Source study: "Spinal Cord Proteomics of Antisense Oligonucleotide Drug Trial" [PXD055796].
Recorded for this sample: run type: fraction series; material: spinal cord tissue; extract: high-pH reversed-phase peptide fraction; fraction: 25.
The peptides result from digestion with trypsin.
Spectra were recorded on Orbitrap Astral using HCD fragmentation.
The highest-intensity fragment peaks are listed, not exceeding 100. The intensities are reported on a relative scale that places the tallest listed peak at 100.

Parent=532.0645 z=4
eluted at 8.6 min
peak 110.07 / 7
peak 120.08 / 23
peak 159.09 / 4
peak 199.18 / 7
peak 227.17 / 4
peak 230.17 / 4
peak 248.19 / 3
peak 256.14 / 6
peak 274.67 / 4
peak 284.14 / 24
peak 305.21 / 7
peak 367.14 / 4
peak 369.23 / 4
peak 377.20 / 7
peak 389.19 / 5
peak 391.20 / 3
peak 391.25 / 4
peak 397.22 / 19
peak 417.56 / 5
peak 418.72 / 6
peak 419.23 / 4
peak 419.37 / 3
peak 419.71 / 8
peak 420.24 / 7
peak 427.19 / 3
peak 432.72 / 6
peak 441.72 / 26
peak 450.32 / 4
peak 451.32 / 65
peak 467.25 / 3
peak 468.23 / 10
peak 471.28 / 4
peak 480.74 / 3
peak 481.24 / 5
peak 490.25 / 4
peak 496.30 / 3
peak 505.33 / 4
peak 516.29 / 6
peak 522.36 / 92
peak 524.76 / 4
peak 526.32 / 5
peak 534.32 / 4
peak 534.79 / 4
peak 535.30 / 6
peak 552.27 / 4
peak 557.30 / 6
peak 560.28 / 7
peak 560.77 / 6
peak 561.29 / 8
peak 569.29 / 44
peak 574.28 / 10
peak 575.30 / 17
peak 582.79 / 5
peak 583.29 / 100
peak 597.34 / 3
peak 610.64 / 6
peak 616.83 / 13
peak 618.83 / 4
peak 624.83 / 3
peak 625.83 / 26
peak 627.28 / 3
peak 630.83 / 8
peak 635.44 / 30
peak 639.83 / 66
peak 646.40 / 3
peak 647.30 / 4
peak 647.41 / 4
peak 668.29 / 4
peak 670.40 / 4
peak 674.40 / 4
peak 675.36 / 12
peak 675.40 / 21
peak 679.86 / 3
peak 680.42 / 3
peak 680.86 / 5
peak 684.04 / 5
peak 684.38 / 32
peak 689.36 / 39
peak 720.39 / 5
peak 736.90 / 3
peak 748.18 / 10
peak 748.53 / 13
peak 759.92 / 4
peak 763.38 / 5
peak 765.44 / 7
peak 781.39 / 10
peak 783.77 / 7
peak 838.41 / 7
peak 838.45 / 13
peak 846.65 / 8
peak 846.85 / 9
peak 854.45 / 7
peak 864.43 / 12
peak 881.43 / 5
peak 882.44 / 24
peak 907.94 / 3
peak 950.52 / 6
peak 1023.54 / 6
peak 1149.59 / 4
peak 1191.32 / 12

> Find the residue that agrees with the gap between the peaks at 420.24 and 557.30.
The observed gap, 137.06, agrees with the residue mass of histidine (H), 137.06.

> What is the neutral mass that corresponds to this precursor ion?
M = (m/z − 1.00728) × 4 = 2124.229 Da.

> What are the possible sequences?
[TMTpro]-DHSHTPWIVIIAK[TMTpro]
Confidence: secure, 99%
Also possible: nothing close

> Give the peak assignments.
y1: 451.32
y2: 522.36
y3: 635.44
y4: 748.53
b1: 420.24
b2: 557.30
b4: 781.39
b4²⁺: 391.20
b5: 882.44
b5²⁺: 441.72
b6²⁺: 490.25
b7²⁺: 583.29
b7³⁺: 389.19
b8²⁺: 639.83
b9²⁺: 689.36
b11³⁺: 535.30
y2-NH3: 505.33
b4-H2O: 763.38
b5-H2O: 864.43
b5-H2O²⁺: 432.72
b6-H2O²⁺: 481.24
b7-H2O²⁺: 574.28
b8-H2O²⁺: 630.83
b10-H2O²⁺: 736.90
internal-II-CO: 199.18
internal-II: 227.17
internal-PW-CO: 256.14
internal-PW: 284.14
internal-PWI: 397.22
Imm-H: 110.07
Imm-W: 159.09
tag ion: 305.21

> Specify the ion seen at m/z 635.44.
Peak at m/z 635.44, assigned y3: the last 3 residues (IAK), charge 1+.

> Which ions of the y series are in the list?
y1, y2, y3 and y4.

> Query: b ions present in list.
b1, b2, b4, b5, b6, b7, b8, b9 and b11.

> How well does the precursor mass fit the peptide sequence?
We calculate m/z 532.0658, so the error is -2.4 ppm.